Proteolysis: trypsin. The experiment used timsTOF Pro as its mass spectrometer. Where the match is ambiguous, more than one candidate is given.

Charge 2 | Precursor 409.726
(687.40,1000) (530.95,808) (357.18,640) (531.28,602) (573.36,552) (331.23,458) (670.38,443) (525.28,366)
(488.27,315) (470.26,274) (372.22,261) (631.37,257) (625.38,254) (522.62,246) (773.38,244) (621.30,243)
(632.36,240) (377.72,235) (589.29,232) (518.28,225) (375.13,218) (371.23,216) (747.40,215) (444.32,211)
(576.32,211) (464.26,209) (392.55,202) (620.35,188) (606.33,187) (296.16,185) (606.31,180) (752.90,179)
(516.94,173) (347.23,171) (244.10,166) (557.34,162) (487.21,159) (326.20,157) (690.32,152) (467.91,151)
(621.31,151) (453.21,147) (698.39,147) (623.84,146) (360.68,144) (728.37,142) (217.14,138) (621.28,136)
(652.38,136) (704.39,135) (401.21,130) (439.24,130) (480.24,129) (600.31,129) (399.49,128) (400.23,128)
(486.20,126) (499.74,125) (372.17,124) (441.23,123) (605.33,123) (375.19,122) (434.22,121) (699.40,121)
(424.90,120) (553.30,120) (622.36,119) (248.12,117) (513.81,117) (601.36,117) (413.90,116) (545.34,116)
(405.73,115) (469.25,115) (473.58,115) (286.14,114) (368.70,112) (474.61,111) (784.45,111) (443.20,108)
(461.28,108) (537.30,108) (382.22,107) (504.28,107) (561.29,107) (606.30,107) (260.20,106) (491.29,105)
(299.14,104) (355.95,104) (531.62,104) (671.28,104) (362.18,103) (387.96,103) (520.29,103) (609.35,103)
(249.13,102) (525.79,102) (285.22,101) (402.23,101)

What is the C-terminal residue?
Lysine (K).

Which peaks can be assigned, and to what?
y3 +IAK	331.23
y4 +L	444.32
y5 +E	573.36
y6 +N	687.40
y6-NH3	670.38

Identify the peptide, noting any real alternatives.
MNELIAK
Match probability: 0.95